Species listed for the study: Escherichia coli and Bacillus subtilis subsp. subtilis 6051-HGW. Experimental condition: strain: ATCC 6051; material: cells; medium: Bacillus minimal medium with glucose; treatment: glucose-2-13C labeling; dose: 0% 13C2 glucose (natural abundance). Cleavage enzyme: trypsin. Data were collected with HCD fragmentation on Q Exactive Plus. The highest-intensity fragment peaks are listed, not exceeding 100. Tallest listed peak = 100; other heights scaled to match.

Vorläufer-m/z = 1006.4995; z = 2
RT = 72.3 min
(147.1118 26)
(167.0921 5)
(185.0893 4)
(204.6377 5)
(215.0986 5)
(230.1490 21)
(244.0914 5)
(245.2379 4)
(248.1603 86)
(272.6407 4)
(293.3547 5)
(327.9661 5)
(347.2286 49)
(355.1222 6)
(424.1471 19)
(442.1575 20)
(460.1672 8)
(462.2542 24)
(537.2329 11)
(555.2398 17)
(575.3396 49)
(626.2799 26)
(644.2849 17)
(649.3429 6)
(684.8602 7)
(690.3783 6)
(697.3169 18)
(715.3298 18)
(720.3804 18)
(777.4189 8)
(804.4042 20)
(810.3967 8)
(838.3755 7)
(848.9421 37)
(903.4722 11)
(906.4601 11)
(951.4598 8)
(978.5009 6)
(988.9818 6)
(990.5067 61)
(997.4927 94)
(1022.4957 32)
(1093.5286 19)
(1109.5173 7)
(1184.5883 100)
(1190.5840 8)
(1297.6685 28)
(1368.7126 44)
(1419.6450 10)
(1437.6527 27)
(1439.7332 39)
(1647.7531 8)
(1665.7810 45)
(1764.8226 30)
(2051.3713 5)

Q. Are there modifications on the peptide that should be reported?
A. Yes. What should be reported: carbamidomethylation on H10.

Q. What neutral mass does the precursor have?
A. 2010.984 Da, found by subtracting 1.00728 from the m/z and multiplying the difference by 2.

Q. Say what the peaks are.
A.
* 147.1118 = y1
* 230.1490 = y2-18
* 244.0914 = internal ADG
* 248.1603 = y2
* 347.2286 = y3
* 355.1222 = b4-18
* 442.1575 = b5-18
* 460.1672 = b5
* 462.2542 = y4
* 555.2398 = b6-18
* 575.3396 = y5
* 626.2799 = b7-18
* 644.2849 = b7
* 649.3429 = y11^2
* 684.8602 = y12^2
* 690.3783 = y6
* 697.3169 = b8-18
* 715.3298 = b8
* 720.3804 = y13^2
* 804.4042 = y7
* 810.3967 = b9-18
* 848.9421 = y16^2
* 903.4722 = y8
* 906.4601 = y17^2
* 990.5067 = y9
* 997.4927 = p-18^2
* 1022.4957 = b10
* 1109.5173 = b11
* 1184.5883 = y10
* 1190.5840 = b12-18
* 1297.6685 = y11
* 1368.7126 = y12
* 1419.6450 = b14-18
* 1437.6527 = b14
* 1439.7332 = y13
* 1647.7531 = b16-18
* 1665.7810 = b16
* 1764.8226 = b17

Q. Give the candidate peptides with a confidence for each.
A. EADGSIAALH[Carbamidomethyl]SVNDLDVTK (0.90)

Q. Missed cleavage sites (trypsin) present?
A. Count: 0.

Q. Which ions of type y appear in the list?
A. y1, y2, y3, y4, y5, y6, y7, y8, y9, y10, y11, y12, y13, y16 and y17.

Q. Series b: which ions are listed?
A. b5, b7, b8, b10, b11, b14, b16 and b17.